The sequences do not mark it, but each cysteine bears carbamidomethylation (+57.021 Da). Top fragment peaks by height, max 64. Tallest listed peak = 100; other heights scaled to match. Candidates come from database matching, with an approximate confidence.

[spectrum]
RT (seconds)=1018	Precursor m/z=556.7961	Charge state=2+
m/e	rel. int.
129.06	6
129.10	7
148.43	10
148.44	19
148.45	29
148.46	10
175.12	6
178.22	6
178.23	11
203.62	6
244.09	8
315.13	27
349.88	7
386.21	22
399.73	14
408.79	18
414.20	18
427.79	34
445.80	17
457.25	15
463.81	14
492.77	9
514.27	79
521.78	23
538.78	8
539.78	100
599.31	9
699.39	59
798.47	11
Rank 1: AGADVGKPGANR (prob. 99%)
Calculated mass: 1111.5734 Da; Precursor mass error: +3.8 ppm; Cleavages seen: 6 of 11; Residues the ladder does not order: A1-G2, G6-K7, P8-N11
What each peak is:
mz,ion
129.06,b2
175.12,y1
244.09,int. GAD
315.13,b4
386.21,a5
399.73,y8^2
414.20,b5
457.25,y9^2
492.77,y10^2
514.27,y5
599.31,b7
699.39,y7
798.47,y8

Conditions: Protein digestion was performed with trypsin. Mass spectrometer Orbitrap Fusion Lumos, fragmentation HCD.